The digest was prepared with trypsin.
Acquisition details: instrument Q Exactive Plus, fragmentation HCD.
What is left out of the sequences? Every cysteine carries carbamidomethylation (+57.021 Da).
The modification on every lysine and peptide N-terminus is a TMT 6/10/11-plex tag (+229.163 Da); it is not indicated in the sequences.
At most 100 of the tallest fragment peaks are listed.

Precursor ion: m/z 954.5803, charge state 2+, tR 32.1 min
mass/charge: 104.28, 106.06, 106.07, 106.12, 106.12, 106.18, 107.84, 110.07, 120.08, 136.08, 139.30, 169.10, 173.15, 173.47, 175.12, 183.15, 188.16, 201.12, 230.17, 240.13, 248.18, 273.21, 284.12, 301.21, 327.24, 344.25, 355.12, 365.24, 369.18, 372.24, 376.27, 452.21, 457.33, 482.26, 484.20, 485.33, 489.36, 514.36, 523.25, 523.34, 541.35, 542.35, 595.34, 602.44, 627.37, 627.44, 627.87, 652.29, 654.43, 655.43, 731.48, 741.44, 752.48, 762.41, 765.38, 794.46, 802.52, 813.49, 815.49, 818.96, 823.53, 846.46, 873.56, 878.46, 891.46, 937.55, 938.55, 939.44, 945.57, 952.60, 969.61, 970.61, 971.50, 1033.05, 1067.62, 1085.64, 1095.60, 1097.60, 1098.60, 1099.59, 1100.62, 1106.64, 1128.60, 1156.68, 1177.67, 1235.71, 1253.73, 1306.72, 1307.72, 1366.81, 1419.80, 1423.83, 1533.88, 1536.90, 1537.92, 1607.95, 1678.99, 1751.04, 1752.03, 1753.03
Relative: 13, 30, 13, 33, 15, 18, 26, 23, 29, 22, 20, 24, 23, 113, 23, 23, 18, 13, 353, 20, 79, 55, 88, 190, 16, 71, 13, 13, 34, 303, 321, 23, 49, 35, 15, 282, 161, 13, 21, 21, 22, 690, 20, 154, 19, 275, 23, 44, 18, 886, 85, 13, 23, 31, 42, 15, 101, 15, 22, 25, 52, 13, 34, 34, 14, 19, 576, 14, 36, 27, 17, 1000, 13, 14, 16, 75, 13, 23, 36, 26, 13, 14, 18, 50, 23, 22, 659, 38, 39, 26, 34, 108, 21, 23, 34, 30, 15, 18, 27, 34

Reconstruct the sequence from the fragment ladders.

The precursor's neutral mass is 1907.146 Da, given m/z 954.5803 and charge 2+.

For the y series, read from the C-terminus and start from water plus a proton (19.018):
y1 376.27: +357.25 = K(+229.16)
y2 489.36: +113.09 = L/I
y3 602.44: +113.08 = L/I
y4 731.48: +129.04 = E
y5 802.52: +71.04 = A
y6 873.56: +71.04 = A
y7 970.61: +97.05 = P
y8 1085.64: +115.03 = D
y9 1156.68: +71.04 = A
y10 1253.73: +97.05 = P
y11 1366.81: +113.08 = L/I
y12 1423.83: +57.02 = G
y13 1536.90: +113.07 = L/I
y14 1607.95: +71.05 = A
Step from the last y ion to MH+: 300.20 = A with the terminal +229.16

b ladder (N-terminus first), start = proton (1.007):
b1 301.21: +300.20 = A with the terminal +229.16
b2 372.24: +71.03 = A
b3 485.33: +113.09 = L/I
b4 542.35: +57.02 = G
b5 655.43: +113.08 = L/I
b6 752.48: +97.05 = P
b7 823.53: +71.05 = A
b8 938.55: +115.02 = D
b10 1106.64: +168.09 = a mass that would fit A + P
b11 1177.67: +71.03 = A
b12 1306.72: +129.05 = E
b13 1419.80: +113.08 = L/I
How far from the last b ion to MH+ minus water? 470.34 = a mass that would fit K(+229.16) + L/I

matched_peptide = AALGLPADPAAELLK; calculated_mass = 1907.150 Da. The ladders do not distinguish L from I.

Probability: 99%
Explained peaks:
  169.10 PA internal
  230.17 cleaved tag
  240.13 PAA internal
  273.21 a1
  284.12 PAD internal
  301.21 b1
  344.25 a2
  369.18 PAAE internal
  372.24 b2
  376.27 y1
  452.21 PADPA internal
  457.33 a3
  482.26 PAAEL internal
  485.33 b3
  489.36 y2
  514.36 a4
  523.25 PADPAA internal
  542.35 b4
  595.34 PAAELL internal
  602.44 y3
  627.37 y10^2
  627.44 a5
  627.87 y10^2 iso1
  655.43 b5
  731.48 y4
  752.48 b6
  802.52 y5
  823.53 b7
  873.56 y6
  938.55 b8
  945.57 precursor-H2O^2
  952.60 y7-H2O
  970.61 y7
  1067.62 y8-H2O
  1085.64 y8
  1106.64 b10
  1156.68 y9
  1177.67 b11
  1235.71 y10-H2O
  1253.73 y10
  1306.72 b12
  1307.72 b12 iso1
  1366.81 y11
  1419.80 b13
  1423.83 y12
  1536.90 y13
  1537.92 y13 iso1
  1607.95 y14